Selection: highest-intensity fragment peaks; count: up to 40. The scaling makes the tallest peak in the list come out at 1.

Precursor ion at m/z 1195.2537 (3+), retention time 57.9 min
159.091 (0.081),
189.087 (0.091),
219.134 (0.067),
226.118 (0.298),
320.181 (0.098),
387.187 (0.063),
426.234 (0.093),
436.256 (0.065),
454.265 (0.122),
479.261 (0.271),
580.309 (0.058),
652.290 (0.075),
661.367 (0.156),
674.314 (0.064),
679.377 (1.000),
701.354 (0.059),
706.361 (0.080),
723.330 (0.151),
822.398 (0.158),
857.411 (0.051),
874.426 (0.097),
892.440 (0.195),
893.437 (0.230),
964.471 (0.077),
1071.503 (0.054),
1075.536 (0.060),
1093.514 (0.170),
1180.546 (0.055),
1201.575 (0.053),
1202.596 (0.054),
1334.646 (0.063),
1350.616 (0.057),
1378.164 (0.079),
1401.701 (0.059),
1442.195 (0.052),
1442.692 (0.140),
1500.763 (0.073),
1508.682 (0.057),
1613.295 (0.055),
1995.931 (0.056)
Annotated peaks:
m/z 219.13: y2
m/z 320.18: y3
m/z 706.36: y7
m/z 892.44: y8
m/z 426.23: b4
m/z 580.31: b6
m/z 679.38: b7
m/z 1202.60: b12
m/z 1401.70: b15
m/z 1500.76: b16
m/z 874.43: y8-H2O
m/z 661.37: b7-H2O
m/z 189.09: int(ST)
m/z 226.12: int(PQ)
m/z 387.19: int(TDGL)
m/z 479.26: int(PQPGV)
m/z 159.09: imm W
Rank 1: VTPQPGVPPEEAGAAVAAESSTGTWTTVWTDGLTSL
Match confidence: good, 90%
Other contenders: none found
Modified residues: none
Molecular formula: C158H243N39O56
Monoisotopic mass: 3582.7366 Da
Precursor mass error: +0.7 ppm
Share of listed intensity explained: 59%
Backbone bonds with an ion: 10 of 35
Precursor neutral mass: 3582.739 Da

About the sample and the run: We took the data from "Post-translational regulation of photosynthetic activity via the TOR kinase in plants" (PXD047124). Sample from Nicotiana benthamiana. Conditions of this sample: material: leaf; treatment: AZD-8055 (TOR inhibitor); dose: 10 µM. The protease here was trypsin. Which instrument and fragmentation? Q Exactive and HCD.